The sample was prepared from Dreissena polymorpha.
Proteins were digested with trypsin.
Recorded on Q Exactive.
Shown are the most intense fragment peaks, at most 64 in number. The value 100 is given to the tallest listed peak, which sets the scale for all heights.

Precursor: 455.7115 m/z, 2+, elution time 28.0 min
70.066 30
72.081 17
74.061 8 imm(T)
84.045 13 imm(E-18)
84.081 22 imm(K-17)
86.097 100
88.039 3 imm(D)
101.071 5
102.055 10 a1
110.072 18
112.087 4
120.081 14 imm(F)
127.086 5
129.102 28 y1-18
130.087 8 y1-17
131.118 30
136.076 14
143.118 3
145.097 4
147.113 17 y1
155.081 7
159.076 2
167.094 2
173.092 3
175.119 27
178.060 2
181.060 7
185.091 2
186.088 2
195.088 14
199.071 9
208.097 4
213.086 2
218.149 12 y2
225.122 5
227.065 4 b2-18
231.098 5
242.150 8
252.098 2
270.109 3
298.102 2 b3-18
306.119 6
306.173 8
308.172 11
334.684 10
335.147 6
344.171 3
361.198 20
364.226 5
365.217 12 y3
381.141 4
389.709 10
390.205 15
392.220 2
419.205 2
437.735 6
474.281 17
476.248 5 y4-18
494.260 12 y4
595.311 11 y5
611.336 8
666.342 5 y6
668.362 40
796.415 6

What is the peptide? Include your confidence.
EDATEFAK
Probability correct: 99%
Next best: none found
Further peaks fit a co-eluting peptide: LQGHIWR (2+, m/z 455.26): 175.119 (y1), 242.150 (b2), 361.198 (y2), 474.281 (y3), 611.336 (y4), 668.362 (y5), 796.415 (y6)